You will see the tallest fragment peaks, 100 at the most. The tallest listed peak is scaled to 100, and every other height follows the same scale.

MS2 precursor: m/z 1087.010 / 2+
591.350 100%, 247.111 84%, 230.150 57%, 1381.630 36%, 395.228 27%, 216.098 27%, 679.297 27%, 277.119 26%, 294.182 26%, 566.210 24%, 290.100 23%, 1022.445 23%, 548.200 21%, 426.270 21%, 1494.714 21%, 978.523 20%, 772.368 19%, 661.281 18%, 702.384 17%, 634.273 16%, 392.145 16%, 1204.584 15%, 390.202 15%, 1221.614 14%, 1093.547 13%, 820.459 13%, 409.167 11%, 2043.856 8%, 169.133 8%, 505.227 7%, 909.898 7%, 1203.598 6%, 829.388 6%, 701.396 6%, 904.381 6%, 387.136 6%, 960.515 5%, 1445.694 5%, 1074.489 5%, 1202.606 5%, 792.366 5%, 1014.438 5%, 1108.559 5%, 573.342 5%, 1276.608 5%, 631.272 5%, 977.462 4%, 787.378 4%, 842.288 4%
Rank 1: SSDFELLC(+57.02)QDGTTQPVTKF, confident
Calculated mass: 2172.0045 Da
Intensity explained: 68%
Neutral mass: 2172.005 Da
Assignments: 230.150 [int. TK] | 277.119 [int. FE] | 290.100 [b3] | 294.182 [y2] | 390.202 [int. FEL] | 392.145 [int. DFE] | 395.228 [y3] | 426.270 [int. PVTK] | 505.227 [int. DFEL] | 548.200 [b5-H2O] | 566.210 [b5] | 573.342 [y5-H2O] | 591.350 [y5] | 661.281 [b6-H2O] | 679.297 [b6] | 701.396 [y6-H2O] | 702.384 [y6-NH3] | 792.366 [b7] | 820.459 [y7] | 960.515 [y9-H2O] | 978.523 [y9] | 1093.547 [y10] | 1203.598 [y11-H2O] | 1204.584 [y11-NH3] | 1221.614 [y11] | 1381.630 [y12] | 1494.714 [y13]

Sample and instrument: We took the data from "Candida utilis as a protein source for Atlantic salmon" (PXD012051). The sample was prepared from Salmo salar. Experimental condition: material: blood plasma. Protease used: trypsin. Data were collected on Q Exactive.